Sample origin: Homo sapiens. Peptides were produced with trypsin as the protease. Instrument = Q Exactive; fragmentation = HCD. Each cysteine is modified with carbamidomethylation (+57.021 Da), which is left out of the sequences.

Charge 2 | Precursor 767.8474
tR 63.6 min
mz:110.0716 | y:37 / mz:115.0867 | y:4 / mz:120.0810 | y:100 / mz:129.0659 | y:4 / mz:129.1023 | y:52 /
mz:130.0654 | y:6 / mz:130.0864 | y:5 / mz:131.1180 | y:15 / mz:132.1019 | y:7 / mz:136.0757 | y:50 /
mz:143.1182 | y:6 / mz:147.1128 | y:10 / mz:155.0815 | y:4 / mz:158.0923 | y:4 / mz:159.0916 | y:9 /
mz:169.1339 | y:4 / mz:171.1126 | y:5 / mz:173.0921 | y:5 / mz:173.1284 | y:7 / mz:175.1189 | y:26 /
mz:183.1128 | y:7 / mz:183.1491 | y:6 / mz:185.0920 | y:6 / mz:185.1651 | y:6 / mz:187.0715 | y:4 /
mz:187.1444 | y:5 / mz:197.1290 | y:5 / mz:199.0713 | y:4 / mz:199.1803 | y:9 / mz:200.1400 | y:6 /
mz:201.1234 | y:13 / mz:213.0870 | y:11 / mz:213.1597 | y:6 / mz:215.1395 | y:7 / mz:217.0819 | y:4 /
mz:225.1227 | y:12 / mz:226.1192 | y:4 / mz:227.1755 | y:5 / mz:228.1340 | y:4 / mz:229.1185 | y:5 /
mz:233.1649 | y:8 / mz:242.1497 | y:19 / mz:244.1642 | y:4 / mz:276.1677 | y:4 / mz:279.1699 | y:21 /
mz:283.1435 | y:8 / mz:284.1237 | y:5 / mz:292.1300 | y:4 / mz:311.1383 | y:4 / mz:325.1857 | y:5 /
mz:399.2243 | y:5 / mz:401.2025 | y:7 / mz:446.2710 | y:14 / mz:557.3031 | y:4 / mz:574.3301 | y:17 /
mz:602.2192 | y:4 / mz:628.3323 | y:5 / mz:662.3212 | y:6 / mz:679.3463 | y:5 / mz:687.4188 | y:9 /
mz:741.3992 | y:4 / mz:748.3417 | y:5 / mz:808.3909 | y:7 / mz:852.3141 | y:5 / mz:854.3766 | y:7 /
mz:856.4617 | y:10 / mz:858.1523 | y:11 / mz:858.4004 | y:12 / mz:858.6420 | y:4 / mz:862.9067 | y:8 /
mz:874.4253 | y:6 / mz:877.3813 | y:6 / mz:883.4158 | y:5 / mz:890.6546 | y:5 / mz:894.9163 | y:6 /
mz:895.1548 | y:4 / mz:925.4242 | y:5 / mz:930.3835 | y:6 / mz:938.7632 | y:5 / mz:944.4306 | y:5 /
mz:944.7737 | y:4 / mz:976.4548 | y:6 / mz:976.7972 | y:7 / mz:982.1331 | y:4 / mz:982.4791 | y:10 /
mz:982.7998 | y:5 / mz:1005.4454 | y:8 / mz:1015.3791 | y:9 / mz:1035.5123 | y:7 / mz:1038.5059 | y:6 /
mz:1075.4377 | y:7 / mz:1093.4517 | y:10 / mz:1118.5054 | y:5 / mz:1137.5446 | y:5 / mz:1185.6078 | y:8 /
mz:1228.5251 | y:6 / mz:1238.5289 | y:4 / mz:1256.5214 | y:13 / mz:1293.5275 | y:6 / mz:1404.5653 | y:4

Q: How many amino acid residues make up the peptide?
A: Its length is 12 residues.

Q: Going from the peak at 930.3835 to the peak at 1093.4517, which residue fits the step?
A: The distance between the peaks is 163.0682, which fits the residue mass of tyrosine (Y), 163.0633.

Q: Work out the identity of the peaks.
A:
132.1019  y1
279.1699  y2
944.4306  y7
1293.5275  y10
242.1497  b2
930.3835  b8
1093.4517  b9
1256.5214  b10
1404.5653  y11-17
225.1227  b2-17
1075.4377  b9-18
1238.5289  b10-18
1228.5251  a10
110.0716  Imm-H
120.0810  Imm-F
136.0757  Imm-Y

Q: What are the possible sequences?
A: LQEGYDHSYYFI - confident

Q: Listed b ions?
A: b2, b8, b9 and b10.

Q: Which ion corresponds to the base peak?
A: The ion Imm-F gives the peak at m/z 120.0810; it corresponds to the immonium ion of phenylalanine.